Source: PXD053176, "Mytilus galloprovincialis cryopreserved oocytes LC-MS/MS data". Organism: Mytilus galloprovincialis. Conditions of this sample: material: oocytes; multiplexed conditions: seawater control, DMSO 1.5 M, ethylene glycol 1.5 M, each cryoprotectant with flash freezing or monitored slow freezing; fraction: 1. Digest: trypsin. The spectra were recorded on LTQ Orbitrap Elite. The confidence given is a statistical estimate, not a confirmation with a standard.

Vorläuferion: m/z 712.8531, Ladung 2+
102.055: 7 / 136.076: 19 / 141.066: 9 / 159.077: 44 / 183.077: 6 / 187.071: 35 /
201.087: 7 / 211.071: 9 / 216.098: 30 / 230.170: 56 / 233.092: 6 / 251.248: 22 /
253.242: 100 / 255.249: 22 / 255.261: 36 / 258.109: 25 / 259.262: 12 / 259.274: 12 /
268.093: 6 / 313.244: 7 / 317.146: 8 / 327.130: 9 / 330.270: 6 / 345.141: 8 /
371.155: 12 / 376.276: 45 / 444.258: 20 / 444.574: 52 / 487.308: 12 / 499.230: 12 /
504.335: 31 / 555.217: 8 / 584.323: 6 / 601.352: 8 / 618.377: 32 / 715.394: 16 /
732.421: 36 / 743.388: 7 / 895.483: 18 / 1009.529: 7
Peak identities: 230.170 -> tag ion; 376.276 -> y1; 159.077 -> b2; 732.421 -> y4; 618.377 -> y3; 504.335 -> y2; 216.098 -> b3; 258.109 -> internal AGE; 136.076 -> Imm-Y; 895.483 -> y5; 715.394 -> y4-NH3; 487.308 -> y2-NH3; 327.130 -> b4-H2O; 141.066 -> b2-H2O; 317.146 -> a4; 601.352 -> y3-NH3; 345.141 -> b4; 1009.529 -> y6; 102.055 -> Imm-E
Candidate peptides:
#1 SAGEANYNNQK(tmt) (prob. 99%)
Mods: a TMT 6/10/11-plex tag on K11
Bonds covered: 9 of 10
Protein: Vitellogenin domain-containing protein (MGAL_10B060088, A0A8B6F476)
Position in protein: 3163-3173
Observed mass: 1423.692 Da